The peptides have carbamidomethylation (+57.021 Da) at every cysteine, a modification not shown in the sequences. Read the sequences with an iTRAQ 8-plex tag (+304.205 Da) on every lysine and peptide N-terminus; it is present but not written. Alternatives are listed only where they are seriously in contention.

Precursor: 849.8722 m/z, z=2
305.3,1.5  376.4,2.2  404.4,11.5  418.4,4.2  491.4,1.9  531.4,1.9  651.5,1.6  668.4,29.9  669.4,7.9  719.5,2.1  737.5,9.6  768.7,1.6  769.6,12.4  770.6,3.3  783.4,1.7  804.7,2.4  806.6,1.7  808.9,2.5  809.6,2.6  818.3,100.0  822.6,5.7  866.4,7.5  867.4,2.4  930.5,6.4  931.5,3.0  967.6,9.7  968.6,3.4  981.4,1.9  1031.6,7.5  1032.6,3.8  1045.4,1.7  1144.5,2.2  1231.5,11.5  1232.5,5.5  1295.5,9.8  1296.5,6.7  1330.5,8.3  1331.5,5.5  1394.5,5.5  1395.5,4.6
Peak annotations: 668.4: y5, 783.4: y6 +D, 930.5: y7 +M(ox), 1295.5: y10 +SYD, 404.4: b1 +V, 491.4: b2 +S, 769.6: b4 +YD, 1031.6: b6 +M(ox)D, 376.4: a1, 669.4: y5 13C, 770.6: b4 13C, 931.5: y7 13C, 1032.6: b6 13C, 1296.5: y10 13C
Assignment: VSYDM(ox)DGFCER
Estimated confidence: 0.99
Modifications: oxidation on M5
Theoretical neutral mass: 1697.7332 Da
Share of listed intensity explained: 34%
Backbone bonds with an ion: 5 of 10
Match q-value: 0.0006
Source protein: Unconventional myosin-Ie (Myo1e, Q63356)
Location: 511-521
Measured neutral mass: 1697.730 Da

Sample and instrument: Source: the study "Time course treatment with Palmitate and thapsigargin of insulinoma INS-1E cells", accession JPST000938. The sample comes from Rattus rattus. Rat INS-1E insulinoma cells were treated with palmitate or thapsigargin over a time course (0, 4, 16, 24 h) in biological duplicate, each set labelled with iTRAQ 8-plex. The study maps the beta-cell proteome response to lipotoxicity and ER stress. The sample: material: INS-1E insulinoma cells; strain: INS-1E. Protein digestion was performed with trypsin. Acquired on LTQ Orbitrap Velos with CID. MS2 resolution: low (0.5 m/z tolerance).